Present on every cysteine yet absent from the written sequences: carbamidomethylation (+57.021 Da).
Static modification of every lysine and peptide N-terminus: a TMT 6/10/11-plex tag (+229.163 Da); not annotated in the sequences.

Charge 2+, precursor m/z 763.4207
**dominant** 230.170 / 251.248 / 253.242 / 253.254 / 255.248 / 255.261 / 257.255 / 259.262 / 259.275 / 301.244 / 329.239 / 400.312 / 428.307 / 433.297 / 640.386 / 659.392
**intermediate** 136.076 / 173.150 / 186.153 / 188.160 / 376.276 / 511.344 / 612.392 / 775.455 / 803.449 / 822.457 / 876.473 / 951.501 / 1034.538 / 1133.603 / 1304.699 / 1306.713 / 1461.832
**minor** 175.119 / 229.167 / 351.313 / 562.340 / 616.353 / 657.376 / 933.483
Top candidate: VVM(ox)EYPEGK
Probability correct: 0.99
Mods: oxidation on M3
Calculated monoisotopic mass: 1524.8264 Da
Precursor error: +0.3 ppm
Share of listed intensity explained: 44%
Bonds covered: 8 of 8
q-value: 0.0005
Observed mass: 1524.827 Da
Order taken from the database: none
Marked peaks: 376.276 y1, 433.297 y2, 562.340 y3, 659.392 y4, 822.457 y5, 951.501 y6, 329.239 b1, 428.307 b2, 933.483 y6-H2O, 1034.538 y7-CH4SO, 1133.603 y8-CH4SO, 511.344 b3-CH4SO, 640.386 b4-CH4SO, 803.449 b5-CH4SO, 301.244 a1, 400.312 a2, 136.076 imm(Y), 230.170 cleaved tag

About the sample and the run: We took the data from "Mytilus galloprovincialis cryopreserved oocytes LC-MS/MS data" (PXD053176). The sample was prepared from Mytilus galloprovincialis. Sample details: material: oocytes; multiplexed conditions: seawater control, DMSO 1.5 M, ethylene glycol 1.5 M, each cryoprotectant with flash freezing or monitored slow freezing; fraction: 4. The proteins underwent trypsin digestion. MS/MS acquired on LTQ Orbitrap Elite.